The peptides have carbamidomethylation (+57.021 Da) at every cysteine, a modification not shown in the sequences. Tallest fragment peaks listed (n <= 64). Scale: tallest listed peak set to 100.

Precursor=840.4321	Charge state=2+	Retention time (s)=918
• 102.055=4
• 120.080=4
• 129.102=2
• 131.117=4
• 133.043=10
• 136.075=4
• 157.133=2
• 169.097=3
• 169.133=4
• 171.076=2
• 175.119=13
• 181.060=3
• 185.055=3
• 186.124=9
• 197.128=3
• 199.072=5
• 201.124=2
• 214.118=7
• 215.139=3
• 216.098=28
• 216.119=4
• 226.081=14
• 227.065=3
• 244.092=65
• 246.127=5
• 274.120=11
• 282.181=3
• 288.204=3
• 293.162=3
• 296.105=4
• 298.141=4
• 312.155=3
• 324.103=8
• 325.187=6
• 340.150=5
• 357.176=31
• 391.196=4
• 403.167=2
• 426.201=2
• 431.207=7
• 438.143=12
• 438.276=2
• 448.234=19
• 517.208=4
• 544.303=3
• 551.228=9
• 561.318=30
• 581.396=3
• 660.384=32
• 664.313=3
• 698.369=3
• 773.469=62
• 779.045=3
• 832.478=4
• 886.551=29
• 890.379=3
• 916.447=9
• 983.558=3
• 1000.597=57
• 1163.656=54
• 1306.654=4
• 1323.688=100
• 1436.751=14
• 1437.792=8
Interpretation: NEICYNILVLCLR [99%]
Modified residues: only the fixed ones
Theoretical neutral mass: 1678.8535 Da
Intensity explained: 83%
Bond coverage: 11 of 12
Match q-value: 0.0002
Precursor neutral mass: 1678.850 Da
Order not fixed by the main ion series: N1-E2
Identified fragments: 102.06 Imm-E; 133.04 Imm-C(cam); 136.08 Imm-Y; 175.12 y1; 216.10 a2; 226.08 b2-H2O; 227.07 b2-NH3; 244.09 b2; 246.13 int. IC-CO; 274.12 int. IC; 288.20 y2; 296.11 int. CY-CO; 324.10 int. CY; 340.15 b3-NH3; 357.18 b3; 391.20 int. YNI; 403.17 int. EIC; 431.21 y3-NH3; 438.14 int. CYN; 448.23 y3; 517.21 b4; 551.23 int. ICYN; 561.32 y4; 660.38 y5; 773.47 y6; 886.55 y7; 890.38 b7-NH3; 983.56 y8-NH3; 1000.60 y8; 1163.66 y9; 1306.65 y10-NH3; 1323.69 y10

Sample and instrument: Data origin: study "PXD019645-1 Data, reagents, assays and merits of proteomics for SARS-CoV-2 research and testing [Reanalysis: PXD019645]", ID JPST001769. Cleaved with trypsin. The mass spectrometer was Orbitrap Fusion Lumos.